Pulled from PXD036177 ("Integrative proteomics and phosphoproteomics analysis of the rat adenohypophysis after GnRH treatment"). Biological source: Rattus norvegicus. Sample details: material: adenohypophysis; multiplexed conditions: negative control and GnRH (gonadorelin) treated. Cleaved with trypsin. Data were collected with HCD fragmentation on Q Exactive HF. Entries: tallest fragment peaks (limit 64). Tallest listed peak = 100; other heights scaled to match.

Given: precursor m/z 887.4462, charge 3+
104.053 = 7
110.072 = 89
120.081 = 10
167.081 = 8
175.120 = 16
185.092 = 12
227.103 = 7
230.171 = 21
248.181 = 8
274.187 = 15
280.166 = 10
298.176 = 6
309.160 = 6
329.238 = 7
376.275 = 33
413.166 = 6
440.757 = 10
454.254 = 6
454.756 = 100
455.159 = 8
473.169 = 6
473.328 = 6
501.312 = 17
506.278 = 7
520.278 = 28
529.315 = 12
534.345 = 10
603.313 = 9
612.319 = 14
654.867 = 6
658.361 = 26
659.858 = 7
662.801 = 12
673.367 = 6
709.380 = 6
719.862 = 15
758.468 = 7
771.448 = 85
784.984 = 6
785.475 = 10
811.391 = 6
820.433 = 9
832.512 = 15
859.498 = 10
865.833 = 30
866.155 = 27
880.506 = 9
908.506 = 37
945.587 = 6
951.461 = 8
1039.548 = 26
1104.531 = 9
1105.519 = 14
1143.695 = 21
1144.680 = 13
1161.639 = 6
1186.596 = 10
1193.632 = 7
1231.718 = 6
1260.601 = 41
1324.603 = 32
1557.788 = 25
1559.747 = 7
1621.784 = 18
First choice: (tmt)-LADELHMPSLPEM(ox)MFGDNVLR
P(correct): 80%
Also possible: (tmt)-LADELHMPSLPEMM(ox)FGDNVLR (prob. 15%)
These differ only in where the modification sits.
Measured neutral mass: 2659.317 Da
Peak annotations, assuming the first: {"175.12": "y1 +R", "501.31": "y4 +NVL", "673.37": "y6 +GD", "820.43": "y7 +F", "1324.60": "y11", "662.80": "y11^2+", "1621.78": "y14 +PSL", "811.39": "y14^2+", "529.32": "b3 +(tmt)-LAD", "658.36": "b4 +E", "771.45": "b5 +L", "908.51": "b6 +H", "454.76": "b6^2+", "1039.55": "b7 +M", "520.28": "b7^2+", "612.32": "b9^2+ +PS", "1260.60": "y11-CH4SO", "603.31": "b9-H2O^2+", "659.86": "b10-H2O^2+", "880.51": "a6", "167.08": "internal PS-H2O", "185.09": "internal PS", "227.10": "internal PE", "280.17": "internal PSL-H2O", "298.18": "internal PSL", "104.05": "Imm-M", "110.07": "Imm-H", "120.08": "Imm-F", "230.17": "tag ion"}